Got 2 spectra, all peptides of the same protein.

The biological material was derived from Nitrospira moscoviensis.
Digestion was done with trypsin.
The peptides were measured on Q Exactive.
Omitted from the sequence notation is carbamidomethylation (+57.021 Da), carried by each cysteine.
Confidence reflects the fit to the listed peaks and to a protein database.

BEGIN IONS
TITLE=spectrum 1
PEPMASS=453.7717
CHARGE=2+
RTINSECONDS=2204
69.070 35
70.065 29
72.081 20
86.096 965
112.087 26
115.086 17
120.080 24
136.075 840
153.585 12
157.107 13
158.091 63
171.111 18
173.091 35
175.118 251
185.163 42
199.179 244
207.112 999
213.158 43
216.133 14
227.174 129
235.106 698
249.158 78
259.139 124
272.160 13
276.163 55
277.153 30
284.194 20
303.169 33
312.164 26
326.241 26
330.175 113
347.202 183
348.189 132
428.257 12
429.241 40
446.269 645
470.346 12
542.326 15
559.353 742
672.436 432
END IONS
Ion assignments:
y1 +R 175.12
y2 +T 276.16
y3 +A 347.20
y4 +V 446.27
y5 +I 559.35
y6 +I 672.44
b2 +AY 235.11
b3 +I 348.19
y1-H2O 157.11
y1-NH3 158.09
y2-NH3 259.14
y4-H2O 428.26
y4-NH3 429.24
b3-H2O 330.18
b5-H2O 542.33
a2 207.11
int. VA 171.11
int. AT 173.09
int. IV-CO 185.16
int. II-CO 199.18
int. IV 213.16
int. II 227.17
int. YI-CO 249.16
int. VAT 272.16
int. YI 277.15
int. IVA 284.19
int. IIV 326.24
V immonium 72.08
L/I immonium 86.10
R-NH3 immonium 112.09
Y immonium 136.08
Ranking: {"AYIIVATR": "99%"}

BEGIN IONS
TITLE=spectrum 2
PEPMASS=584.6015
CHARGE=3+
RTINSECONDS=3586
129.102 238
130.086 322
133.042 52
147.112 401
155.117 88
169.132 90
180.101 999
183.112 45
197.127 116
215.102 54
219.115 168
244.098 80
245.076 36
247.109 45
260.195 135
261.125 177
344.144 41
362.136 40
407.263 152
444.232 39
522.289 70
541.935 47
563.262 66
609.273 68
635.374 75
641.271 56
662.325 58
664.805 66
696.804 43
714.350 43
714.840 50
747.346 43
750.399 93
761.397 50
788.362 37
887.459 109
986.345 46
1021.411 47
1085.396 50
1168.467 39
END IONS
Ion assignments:
y1 +K 147.11
y2 +L 260.20
y3 +F 407.26
y4 +D 522.29
y5 +I 635.37
y6 +D 750.40
y7 +H 887.46
y7++ 444.23
y11++ 696.80
b2 +IM[Oxidation] 261.13
y1-H2O 129.10
y1-NH3 130.09
y11-CH4SO++ 664.81
b2-CH4SO 197.13
int. VDE 344.14
int. M[Oxidation]VD 362.14
Ranking: {"IM[Oxidation]VDENM[Oxidation]HDIDFLK": "99%"}

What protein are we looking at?
Putative Nitrite oxidoreductase, alpha subunit (NITMOv2_4538, A0A0K2GJY5).

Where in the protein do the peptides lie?
AYIIVATR (184-191), IMVDENMHDIDFLK (366-379).

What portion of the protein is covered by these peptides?
They cover 22 of 1145 residues (2%).